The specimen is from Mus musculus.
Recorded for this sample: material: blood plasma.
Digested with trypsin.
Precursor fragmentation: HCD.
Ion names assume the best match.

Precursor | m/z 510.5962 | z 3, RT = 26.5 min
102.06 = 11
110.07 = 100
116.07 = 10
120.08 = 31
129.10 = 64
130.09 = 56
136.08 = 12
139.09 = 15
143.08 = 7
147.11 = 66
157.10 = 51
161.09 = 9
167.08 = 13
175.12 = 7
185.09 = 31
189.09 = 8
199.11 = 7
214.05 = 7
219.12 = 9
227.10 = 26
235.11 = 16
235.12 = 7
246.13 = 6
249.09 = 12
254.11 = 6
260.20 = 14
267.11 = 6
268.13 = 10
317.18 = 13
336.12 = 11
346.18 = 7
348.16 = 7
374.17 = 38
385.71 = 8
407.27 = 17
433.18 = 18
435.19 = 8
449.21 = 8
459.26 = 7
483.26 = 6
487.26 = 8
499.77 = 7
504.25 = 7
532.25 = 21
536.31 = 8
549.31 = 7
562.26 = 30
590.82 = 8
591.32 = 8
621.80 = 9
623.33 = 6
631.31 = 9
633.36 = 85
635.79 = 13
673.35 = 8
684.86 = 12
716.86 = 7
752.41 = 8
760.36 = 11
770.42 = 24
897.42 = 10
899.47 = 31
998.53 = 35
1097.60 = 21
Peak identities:
y1+: 147.11
y2+: 260.20
y3+: 407.27
y4+: 536.31
y5+: 633.36
y5++: 317.18
y6+: 770.42
y6++: 385.71
y7+: 899.47
y8+: 998.53
y8++: 499.77
y9+: 1097.60
y9++: 549.31
y11++: 673.35
y12++: 716.86
b2+: 185.09
b4+: 433.18
b5+: 532.25
b6+: 631.31
b7+: 760.36
b8+: 897.42
b8++: 449.21
b10++: 562.26
b11++: 635.79
y1-H2O+: 129.10
y1-NH3+: 130.09
y6-H2O+: 752.41
y12-CH4SO++: 684.86
b2-H2O+: 167.08
b3-H2O+: 268.13
a2+: 157.10
a5+: 504.25
ST-CO internal: 161.09
ST internal: 189.09
PE-CO internal: 199.11
PE internal: 227.10
HP internal: 235.12
TM(ox) internal: 249.09
EH internal: 267.11
STM(ox) internal: 336.12
M(ox)VV internal: 346.18
TM(ox)V internal: 348.16
PEF internal: 374.17
STM(ox)V internal: 435.19
PEFL internal: 487.26
imm E: 102.06
imm H: 110.07
imm F: 120.08
Top hit: PSTM(ox)VVEHPEFLK
Certainty: 0.99
Theoretical neutral mass: 1528.7596 Da | Precursor error: +4.7 ppm | Intensity explained: 88% | Cleavages seen: 11 of 12 | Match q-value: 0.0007 | From protein: Gelsolin (Gsn, P13020) | Location: 47-59 | Organism: Mus musculus | Order taken from the database: T3-M4